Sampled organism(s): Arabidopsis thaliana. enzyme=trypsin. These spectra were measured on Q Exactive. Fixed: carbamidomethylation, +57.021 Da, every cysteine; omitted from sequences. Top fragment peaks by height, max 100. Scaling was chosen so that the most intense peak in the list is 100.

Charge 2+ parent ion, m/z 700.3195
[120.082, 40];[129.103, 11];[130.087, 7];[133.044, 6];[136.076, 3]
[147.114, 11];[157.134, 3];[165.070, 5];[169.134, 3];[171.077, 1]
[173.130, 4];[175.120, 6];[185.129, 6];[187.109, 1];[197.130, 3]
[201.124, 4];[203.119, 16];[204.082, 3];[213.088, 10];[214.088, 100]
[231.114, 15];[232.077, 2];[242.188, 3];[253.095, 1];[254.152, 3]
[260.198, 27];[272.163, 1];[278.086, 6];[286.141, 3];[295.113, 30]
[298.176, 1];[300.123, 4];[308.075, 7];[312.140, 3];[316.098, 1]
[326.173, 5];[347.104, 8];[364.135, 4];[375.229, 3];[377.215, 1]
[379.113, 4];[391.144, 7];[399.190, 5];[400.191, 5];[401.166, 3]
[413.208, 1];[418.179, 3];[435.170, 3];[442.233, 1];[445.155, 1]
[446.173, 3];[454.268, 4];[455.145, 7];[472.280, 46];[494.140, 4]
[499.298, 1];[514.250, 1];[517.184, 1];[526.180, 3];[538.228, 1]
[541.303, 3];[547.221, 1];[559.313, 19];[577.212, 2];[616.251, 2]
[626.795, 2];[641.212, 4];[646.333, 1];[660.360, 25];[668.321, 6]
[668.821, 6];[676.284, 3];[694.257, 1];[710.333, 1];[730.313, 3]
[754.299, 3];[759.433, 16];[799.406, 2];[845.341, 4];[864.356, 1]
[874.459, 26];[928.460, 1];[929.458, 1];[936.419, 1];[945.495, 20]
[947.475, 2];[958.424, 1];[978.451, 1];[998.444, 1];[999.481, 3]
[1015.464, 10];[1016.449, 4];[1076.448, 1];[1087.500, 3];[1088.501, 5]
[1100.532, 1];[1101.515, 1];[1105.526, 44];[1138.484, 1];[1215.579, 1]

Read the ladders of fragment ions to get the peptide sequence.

Taking the precursor at m/z 700.3195 with its charge of 2+, we get a neutral mass of 1398.624 Da.

Here is the y series, read from the C-terminus and starting from water plus a proton (19.018):
y1 147.114: +128.096 = K
y2 260.198: +113.084 = L/I
y3 375.229: +115.031 = D
y4 472.280: +97.051 = P
y5 559.313: +87.033 = S
y6 660.360: +101.047 = T
y7 759.433: +99.073 = V
y8 874.459: +115.026 = D
y9 945.495: +71.036 = A
y10 1105.526: +160.031 = C(+57.02)
MH+ - last y ion: 294.11 = a gap that fits F + M(+15.99), or M + Y (order open)

The b ions, taken from the N-terminus, build up from a proton (1.007):
b2 295.113: +294.106 = a gap that fits F + M(+15.99), or M + Y (order open)
b3 455.145: +160.032 = C(+57.02)
b4 526.180: +71.035 = A
b5 641.212: +115.032 = D

Partial sequence: [294.106]CADVTSPDLK. L = Leu or Ile.

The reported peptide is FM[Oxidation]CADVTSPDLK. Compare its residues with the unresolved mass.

- FM[Oxidation]: calculated 294.104, observed 294.106
The peptide's calculated mass is 1398.616 Da.

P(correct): 0.99
Peak labels: 120.082 [imm. F], 129.103 [y1-H2O+], 130.087 [y1-NH3+], 133.044 [imm. C(cam)], 147.114 [y1+], 173.130 [int. VT-CO], 201.124 [int. VT], 204.082 [int. CA-CO], 213.088 [int. PD], 231.114 [b2-CH4SO+], 232.077 [int. CA], 242.188 [y2-H2O+], 260.198 [y2+], 286.141 [int. ADV], 295.113 [b2+], 300.123 [int. SPD], 308.075 [int. M[Oxidation]C], 326.173 [int. PDL], 347.104 [int. CAD], 375.229 [y3+], 379.113 [int. M[Oxidation]CA], 391.144 [b3-CH4SO+], 413.208 [int. SPDL], 446.173 [int. CADV], 454.268 [y4-H2O+], 455.145 [b3+], 472.280 [y4+], 494.140 [int. M[Oxidation]CAD], 526.180 [b4+], 541.303 [y5-H2O+], 559.313 [y5+], 577.212 [b5-CH4SO+], 641.212 [b5+], 660.360 [y6+], 668.321 [p-CH4SO++], 668.821 [p-CH4SO++ 13C], 676.284 [b6-CH4SO+], 759.433 [y7+], 864.356 [b8-CH4SO+], 874.459 [y8+], 928.460 [y9-NH3+], 929.458 [y9-NH3+ 13C], 945.495 [y9+], 1076.448 [b10-CH4SO+], 1088.501 [y10-NH3+], 1105.526 [y10+]